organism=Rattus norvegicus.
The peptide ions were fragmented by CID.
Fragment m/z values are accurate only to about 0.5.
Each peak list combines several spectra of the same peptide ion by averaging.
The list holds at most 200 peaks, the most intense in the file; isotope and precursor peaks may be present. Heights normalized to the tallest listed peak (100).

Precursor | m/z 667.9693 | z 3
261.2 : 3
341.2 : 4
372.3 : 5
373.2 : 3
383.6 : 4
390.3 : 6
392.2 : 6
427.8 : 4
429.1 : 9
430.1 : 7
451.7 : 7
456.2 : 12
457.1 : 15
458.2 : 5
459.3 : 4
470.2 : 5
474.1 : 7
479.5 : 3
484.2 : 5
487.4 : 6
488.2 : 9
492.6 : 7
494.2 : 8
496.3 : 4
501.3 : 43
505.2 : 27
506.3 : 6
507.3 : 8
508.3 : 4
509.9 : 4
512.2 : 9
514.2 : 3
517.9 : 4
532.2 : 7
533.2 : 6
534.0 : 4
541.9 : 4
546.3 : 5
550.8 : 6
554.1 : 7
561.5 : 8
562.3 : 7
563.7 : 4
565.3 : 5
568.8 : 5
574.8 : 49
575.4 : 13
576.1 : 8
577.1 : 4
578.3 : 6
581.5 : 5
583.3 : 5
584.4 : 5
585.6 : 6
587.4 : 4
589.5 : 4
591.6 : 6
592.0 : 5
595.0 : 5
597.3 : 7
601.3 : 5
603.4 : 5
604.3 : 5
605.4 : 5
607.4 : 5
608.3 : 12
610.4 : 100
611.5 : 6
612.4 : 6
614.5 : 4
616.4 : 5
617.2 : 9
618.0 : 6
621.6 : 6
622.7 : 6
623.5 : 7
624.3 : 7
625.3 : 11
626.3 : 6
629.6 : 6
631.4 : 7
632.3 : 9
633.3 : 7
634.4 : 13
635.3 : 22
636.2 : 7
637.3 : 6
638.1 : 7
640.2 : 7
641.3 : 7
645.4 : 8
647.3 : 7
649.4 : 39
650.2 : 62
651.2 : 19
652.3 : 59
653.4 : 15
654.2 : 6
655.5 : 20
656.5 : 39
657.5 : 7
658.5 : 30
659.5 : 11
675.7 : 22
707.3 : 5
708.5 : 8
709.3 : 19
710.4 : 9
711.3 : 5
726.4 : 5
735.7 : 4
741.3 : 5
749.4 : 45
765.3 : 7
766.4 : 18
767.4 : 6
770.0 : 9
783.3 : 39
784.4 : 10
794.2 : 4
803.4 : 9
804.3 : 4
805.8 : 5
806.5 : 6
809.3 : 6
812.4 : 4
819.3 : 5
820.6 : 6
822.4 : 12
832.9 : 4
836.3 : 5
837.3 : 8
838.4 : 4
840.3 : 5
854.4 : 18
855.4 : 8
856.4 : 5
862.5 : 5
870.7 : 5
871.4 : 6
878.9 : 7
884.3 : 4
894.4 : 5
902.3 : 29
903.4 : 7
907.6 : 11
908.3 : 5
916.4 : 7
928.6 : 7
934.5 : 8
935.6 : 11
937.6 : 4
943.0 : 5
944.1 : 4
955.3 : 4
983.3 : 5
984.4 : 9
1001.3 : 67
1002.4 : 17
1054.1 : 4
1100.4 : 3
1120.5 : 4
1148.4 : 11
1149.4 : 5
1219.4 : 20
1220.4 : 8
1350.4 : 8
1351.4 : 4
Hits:
  VADMEQEVVFAMFDENK, probability 0.99
PTMs: none | Molecular formula: C87H132N20O30S2 | Monoisotopic mass: 2000.8860 Da | Matched intensity: 39% | Order not fixed by the main ion series: V1-E7, V9-F10, D14-K17
Fragment assignments:
505.2 → y4
652.3 → y5
783.3 → y6
854.4 → y7
1100.4 → y9
803.4 → b7
902.3 → b8
1148.4 → b10
574.8 → b10(2+)
1219.4 → b11
610.4 → b11(2+)
675.7 → b12(2+)
749.4 → b13(2+)
488.2 → y4-NH3
635.3 → y5-NH3
837.3 → y7-NH3
501.3 → y8(2+) or b9(2+)
984.4 → y8-NH3 or b9-NH3
1001.3 → y8 or b9
506.3 → y4 M+1
636.2 → y5-NH3 M+1
653.4 → y5 M+1
784.4 → y6 M+1
804.3 → b7 M+1
838.4 → y7-NH3 M+1
855.4 → y7 M+1
903.4 → b8 M+1
1149.4 → b10 M+1
1220.4 → b11 M+1